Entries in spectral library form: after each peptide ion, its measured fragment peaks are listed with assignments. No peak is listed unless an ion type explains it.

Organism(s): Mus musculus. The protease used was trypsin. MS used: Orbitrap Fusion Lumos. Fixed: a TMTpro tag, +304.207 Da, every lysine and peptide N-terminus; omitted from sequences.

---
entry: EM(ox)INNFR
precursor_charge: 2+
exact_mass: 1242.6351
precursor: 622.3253
ms2:
- x: 746.394
  h: 1000
  assignment: "y6-64"
- x: 175.119
  h: 959
  assignment: "y1"
- x: 434.257
  h: 831
  assignment: "b1"
- x: 406.262
  h: 632
  assignment: "a1"
- x: 517.294
  h: 568
  assignment: "b2-64"
- x: 663.358
  h: 391
  assignment: "y5"
- x: 744.422
  h: 391
  assignment: "b4-64"
- x: 120.081
  h: 382
  assignment: "imm. F"
- x: 630.379
  h: 382
  assignment: "b3-64"
- x: 858.464
  h: 362
  assignment: "b5-64"
- x: 533.247
  h: 359
  assignment: "y4-17"
- x: 419.204
  h: 345
  assignment: "y3-17"
- x: 322.187
  h: 329
  assignment: "y2"
- x: 305.161
  h: 327
  assignment: "y2-17"
- x: 158.092
  h: 292
  assignment: "y1-17"
- x: 305.214
  h: 272
  assignment: "whole tag"
- x: 550.273
  h: 238
  assignment: "y4"
- x: 436.231
  h: 194
  assignment: "y3"
- x: 646.331
  h: 169
  assignment: "y5-17"
Confidence: 0.99